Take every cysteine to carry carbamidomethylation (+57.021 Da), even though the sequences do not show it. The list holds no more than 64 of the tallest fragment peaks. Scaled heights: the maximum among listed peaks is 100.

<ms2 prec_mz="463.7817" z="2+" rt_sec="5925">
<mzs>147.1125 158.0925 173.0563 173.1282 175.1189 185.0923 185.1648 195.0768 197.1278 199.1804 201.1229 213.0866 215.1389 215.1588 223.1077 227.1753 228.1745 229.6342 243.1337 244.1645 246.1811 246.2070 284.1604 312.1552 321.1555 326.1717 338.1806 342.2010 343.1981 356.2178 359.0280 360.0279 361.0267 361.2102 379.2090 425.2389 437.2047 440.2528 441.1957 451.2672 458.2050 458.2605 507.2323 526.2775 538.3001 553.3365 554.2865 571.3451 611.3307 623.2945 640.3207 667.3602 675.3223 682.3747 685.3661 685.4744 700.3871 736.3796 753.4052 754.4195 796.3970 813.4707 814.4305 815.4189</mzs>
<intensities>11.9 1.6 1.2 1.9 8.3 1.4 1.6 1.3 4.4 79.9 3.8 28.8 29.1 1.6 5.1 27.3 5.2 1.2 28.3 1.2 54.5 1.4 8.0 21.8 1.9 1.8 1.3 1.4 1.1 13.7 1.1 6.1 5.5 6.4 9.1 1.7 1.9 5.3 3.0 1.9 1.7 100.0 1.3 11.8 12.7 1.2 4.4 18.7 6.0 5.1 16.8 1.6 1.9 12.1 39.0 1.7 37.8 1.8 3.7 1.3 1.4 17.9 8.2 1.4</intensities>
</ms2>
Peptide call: LLEIPDVK
Certainty: 0.99
Modifications: none | Calculated mass: 925.5484 Da | Precursor error: +0.4 ppm | From protein: Cysteine desulfurase (csdB, Q6MRA3)
Peaks accounted for:
ion	m/z
y1	147.1125
internal PD-CO	185.0923
a2	199.1804
internal PD	213.0866
internal LE-CO	215.1389
b2	227.1753
y4 2+	229.6342
internal LE	243.1337
y2	246.1811
internal PDV	312.1552
internal IPD	326.1717
y3-H2O	343.1981
b3	356.2178
y3	361.2102
internal IPDV	425.2389
y4-H2O	440.2528
y4	458.2605
y5-H2O	553.3365
y5	571.3451
y6-H2O	682.3747
y6	700.3871
y7	813.4707

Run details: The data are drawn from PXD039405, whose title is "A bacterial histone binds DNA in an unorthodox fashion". Experimental condition: organism: Bdellovibrio bacteriovorus; material: cells; extract: whole cell extract; method: Q Exactive, HCD, 120 min gradient. The sample was digested using trypsin. The method of fragmentation was HCD.